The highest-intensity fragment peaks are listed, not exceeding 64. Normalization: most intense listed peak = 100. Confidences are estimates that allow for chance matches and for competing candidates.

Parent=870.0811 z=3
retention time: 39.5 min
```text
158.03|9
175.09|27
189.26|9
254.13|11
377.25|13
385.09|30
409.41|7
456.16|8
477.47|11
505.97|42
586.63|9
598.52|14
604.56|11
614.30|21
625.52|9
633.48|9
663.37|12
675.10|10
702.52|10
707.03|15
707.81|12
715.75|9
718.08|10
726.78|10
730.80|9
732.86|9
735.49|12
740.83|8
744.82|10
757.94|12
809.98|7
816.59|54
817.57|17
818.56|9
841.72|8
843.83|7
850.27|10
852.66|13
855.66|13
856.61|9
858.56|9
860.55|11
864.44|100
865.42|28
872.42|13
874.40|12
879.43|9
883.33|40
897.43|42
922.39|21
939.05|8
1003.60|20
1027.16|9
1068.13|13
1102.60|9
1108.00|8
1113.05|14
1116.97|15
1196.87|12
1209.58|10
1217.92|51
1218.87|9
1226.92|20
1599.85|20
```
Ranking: {"PRSDYLFTSESVSEGHPDKVSDR": 0.99}
Molecular formula: C111H170N32O41
Monoisotopic mass: 2607.2201 Da
Cleavages seen: 12 of 22
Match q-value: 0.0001
Organism: Methylorubrum extorquens
Measured neutral mass: 2607.221 Da
Ion assignments: {"y_1": 175.09, "y_3": 377.25, "y_3^2": 189.26, "y_5": 604.56, "y_7": 816.59, "y_8^2": 477.47, "y_9^2": 505.97, "y_13^2": 707.03, "y_17^2": 939.05, "b_2": 254.13, "b_4": 456.16, "b_7": 879.43, "b_10": 1196.87, "b_13^2": 735.49, "b_20^2": 1116.97, "b_22^2": 1217.92, "y_6-NH3": 702.52, "b_11-H2O^2": 633.48, "precursor-H2O^3": 864.44, "y_7 13C": 817.57}

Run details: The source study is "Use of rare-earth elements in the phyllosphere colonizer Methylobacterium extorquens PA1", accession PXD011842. Material from Methylorubrum extorquens PA1 was analysed. Sample conditions: strain: PA1; material: bacterial cells. The digesting enzyme was trypsin. Mass spectrometer: Orbitrap Fusion. Fragmentation method: HCD. Low-resolution MS/MS; allow 0.5 m/z on fragment masses.